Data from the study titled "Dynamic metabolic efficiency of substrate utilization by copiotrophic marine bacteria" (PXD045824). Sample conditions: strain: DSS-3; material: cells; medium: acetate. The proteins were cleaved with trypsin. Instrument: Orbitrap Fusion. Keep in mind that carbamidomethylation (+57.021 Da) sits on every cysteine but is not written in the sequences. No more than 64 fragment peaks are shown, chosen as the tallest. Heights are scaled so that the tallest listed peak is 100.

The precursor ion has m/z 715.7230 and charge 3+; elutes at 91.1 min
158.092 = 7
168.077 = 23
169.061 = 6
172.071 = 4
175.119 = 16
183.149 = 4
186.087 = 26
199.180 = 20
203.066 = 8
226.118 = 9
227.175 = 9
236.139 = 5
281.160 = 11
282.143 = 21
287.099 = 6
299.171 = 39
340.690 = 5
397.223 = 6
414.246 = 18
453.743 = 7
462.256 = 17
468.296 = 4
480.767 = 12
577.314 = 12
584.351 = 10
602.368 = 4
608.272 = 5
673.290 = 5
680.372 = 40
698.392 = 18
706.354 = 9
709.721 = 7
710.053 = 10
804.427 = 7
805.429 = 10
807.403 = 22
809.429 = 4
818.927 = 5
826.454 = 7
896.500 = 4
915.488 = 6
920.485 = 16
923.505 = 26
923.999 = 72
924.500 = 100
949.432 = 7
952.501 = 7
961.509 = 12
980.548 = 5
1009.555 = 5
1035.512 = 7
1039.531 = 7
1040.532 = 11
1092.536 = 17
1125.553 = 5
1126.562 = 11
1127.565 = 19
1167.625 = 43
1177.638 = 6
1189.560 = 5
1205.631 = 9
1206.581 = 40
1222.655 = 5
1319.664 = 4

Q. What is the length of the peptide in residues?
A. Length: 20 residues.

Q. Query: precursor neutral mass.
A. The calculation (m/z − 1.00728) × 3 returns 2144.147 Da.

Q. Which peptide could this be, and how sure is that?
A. QGLPLTRPDPFPQNGLPAAR
How sure: 99%
Close rivals: none

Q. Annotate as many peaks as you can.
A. {"924.500": "y17(2+)+i", "923.999": "y17(2+)", "1167.625": "y11", "680.372": "int(PLTRPD)", "299.171": "b3", "186.087": "b2", "923.505": "y9", "168.077": "b2-H2O", "282.143": "b3-NH3", "698.392": "y7", "414.246": "y4", "462.256": "y9(2+)", "175.119": "y1", "480.767": "b9-H2O(2+)", "961.509": "b9-NH3", "281.160": "b3-H2O", "710.053": "precursor-NH3(3+)", "584.351": "y6", "1205.631": "b11-NH3", "226.118": "int(PQ)", "826.454": "y8", "709.721": "precursor-H2O(3+)", "158.092": "a2", "453.743": "y9-NH3(2+)", "397.223": "y4-NH3", "169.061": "b2-NH3", "915.488": "y17-NH3(2+)", "980.548": "y18(2+)", "818.927": "y15(2+)", "1222.655": "b11", "809.429": "y8-NH3", "172.071": "int(NG)"}

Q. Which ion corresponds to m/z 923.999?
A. The signal at m/z 923.999 is annotated y17(2+): the last 17 residues (PLTRPDPFPQNGLPAAR), charge 2+.

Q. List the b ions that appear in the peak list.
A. b2, b3 and b11.